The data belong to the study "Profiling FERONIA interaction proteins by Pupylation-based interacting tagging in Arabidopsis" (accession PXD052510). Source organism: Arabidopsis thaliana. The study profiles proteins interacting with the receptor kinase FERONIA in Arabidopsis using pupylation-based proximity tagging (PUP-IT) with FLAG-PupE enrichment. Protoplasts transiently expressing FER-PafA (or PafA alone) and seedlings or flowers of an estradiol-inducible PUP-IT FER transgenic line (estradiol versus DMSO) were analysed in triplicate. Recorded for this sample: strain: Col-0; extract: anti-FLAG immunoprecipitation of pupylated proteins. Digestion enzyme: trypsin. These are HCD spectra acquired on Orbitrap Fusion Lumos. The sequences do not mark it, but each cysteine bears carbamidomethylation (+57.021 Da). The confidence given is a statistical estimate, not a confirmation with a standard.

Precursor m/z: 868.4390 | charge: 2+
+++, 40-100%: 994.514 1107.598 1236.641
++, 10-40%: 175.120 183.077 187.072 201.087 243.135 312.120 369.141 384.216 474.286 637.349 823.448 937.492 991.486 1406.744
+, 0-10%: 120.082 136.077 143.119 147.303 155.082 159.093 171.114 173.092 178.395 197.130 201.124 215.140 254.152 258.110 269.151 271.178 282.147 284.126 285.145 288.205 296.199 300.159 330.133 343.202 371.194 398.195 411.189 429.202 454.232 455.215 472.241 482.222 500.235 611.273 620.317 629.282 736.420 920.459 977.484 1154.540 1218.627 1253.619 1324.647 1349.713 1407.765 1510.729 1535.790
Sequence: EAEGLEIGNSVYWIR (confidence 0.99)
Modified residues: none; Chemical formula: C78H118N20O25; Theoretical neutral mass: 1734.8577 Da; Intensity explained: 78%; Bonds covered: 12 of 14; Stretches of unproven order: E1-A2, G4-L5
Peak identities: imm(Y) = 136.077; internal-GL-CO = 143.119; imm(W) = 159.093; internal-GL = 171.114; a_2 = 173.092; y_1 = 175.120; b_2-H2O = 183.077; internal-EG = 187.072; b_2 = 201.087; internal-LE-CO = 215.140; internal-LE = 243.135; internal-AEG = 258.110; y_2-NH3 = 271.178; internal-EGL-H2O = 282.147; y_2 = 288.205; internal-EGL = 300.159; b_3-H2O = 312.120; b_3 = 330.133; b_4-H2O = 369.141; internal-AEGL = 371.194; internal-EGLE = 429.202; a_5 = 472.241; y_3 = 474.286; b_5-H2O = 482.222; b_5 = 500.235; b_6-H2O = 611.273; y_4-NH3 = 620.317; b_6 = 629.282; y_4 = 637.349; y_5 = 736.420; y_6 = 823.448; y_7-NH3 = 920.459; y_7 = 937.492; y_8-NH3 = 977.484; y_8 = 994.514; y_9 = 1107.598; y_10-H2O = 1218.627; y_10 = 1236.641; y_12 = 1406.744; y_13 = 1535.790